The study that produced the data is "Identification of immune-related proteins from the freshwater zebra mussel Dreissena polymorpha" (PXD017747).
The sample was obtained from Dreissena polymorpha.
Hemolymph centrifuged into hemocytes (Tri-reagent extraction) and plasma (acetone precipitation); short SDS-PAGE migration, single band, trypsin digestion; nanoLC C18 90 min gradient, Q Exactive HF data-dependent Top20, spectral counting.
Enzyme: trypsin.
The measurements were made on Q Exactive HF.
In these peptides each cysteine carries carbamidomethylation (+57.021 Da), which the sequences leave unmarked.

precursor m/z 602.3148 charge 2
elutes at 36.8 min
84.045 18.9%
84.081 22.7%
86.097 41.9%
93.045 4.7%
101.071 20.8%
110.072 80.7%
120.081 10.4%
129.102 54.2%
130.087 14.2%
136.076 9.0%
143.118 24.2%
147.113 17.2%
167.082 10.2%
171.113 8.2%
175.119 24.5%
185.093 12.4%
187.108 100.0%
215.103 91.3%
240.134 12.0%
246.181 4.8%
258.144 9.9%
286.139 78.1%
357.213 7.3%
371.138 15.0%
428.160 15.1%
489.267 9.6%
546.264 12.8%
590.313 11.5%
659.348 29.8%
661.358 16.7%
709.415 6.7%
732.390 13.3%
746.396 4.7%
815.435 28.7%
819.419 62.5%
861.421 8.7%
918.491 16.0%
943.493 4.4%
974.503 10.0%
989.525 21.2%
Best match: N(+0.98)VAVSAATNEVK
Match confidence: 0.98
PTMs: deamidation on N1 | Chemical formula: C50H86N14O20 | Error: +0.6 ppm | Explained intensity: 62% | Protein: Uncharacterized protein (DPMN_145644, A0A9D4J1D9) | Precursor neutral mass: 1202.615 Da
Fragment ions: [(147.113, "y1 +K"), (246.181, "y2 +V"), (489.267, "y4 +NE"), (590.313, "y5 +T"), (661.358, "y6 +A"), (732.390, "y7 +A"), (819.419, "y8 +S"), (918.491, "y9 +V"), (989.525, "y10 +A"), (215.103, "b2 +N(+0.98)V"), (286.139, "b3 +A"), (129.102, "y1-H2O"), (130.087, "y1-NH3"), (357.213, "y3-H2O"), (187.108, "a2"), (258.144, "a3"), (143.118, "int(VA-CO)"), (171.113, "int(VA)"), (84.045, "immonium E-H2O"), (84.081, "immonium K-NH3")]